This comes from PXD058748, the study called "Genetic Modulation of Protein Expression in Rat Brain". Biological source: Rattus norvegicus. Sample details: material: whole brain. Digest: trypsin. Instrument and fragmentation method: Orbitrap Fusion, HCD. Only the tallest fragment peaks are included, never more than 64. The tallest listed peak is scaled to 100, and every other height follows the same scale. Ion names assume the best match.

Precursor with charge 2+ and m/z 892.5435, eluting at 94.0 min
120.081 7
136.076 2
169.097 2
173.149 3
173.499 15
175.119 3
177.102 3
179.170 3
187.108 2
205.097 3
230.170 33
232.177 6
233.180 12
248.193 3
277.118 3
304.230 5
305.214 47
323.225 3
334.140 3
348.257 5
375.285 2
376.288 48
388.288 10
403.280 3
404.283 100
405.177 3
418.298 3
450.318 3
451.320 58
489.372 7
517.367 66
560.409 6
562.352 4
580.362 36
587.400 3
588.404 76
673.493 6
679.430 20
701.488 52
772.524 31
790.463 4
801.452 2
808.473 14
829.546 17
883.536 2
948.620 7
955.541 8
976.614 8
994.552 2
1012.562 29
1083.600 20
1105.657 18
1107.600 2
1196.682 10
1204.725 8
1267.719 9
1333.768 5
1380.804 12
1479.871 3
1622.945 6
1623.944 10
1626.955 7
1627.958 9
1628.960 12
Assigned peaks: 451.320 y1 +K[+304.2071] | 580.362 y2 +E | 679.430 y3 +V | 808.473 y4 +E | 955.541 y5 +F | 1012.562 y6 +G | 1083.600 y7 +A | 1196.682 y8 +L | 1267.719 y9 +A | 1380.804 y10 +L | 404.283 b1 +[+304.2071]-V | 517.367 b2 +L | 588.404 b3 +A | 701.488 b4 +L | 772.524 b5 +A | 829.546 b6 +G | 976.614 b7 +F | 1105.657 b8 +E | 1204.725 b9 +V | 1333.768 b10 +E | 562.352 y2-H2O | 790.463 y4-H2O | 994.552 y6-H2O | 376.288 a1 | 489.372 a2 | 560.409 a3 | 673.493 a4 | 948.620 a7 | 883.536 precursor-H2O 2+ | 177.102 internal GF-CO | 205.097 internal GF | 277.118 internal FE | 334.140 internal GFE | 405.177 internal AGFE | 120.081 Imm-F | 305.214 whole tag
Best hit: [+304.2071]-VLALAGFEVEK[+304.2071], 0.99
Modified residues: a TMTpro tag on the N-terminus and a TMTpro tag on K11 | Molecular formula: C71[13C]14H140N14[15N]4O22 | Calculated mass: 1783.0741 Da | Mass error: -0.9 ppm | Matched intensity: 81% | Cleavages seen: 10 of 10 | Protein match: Protein LZIC (Lzic, Q5PQN7) | Position in protein: 177-187 | Observed mass: 1783.072 Da | Order taken from the database: none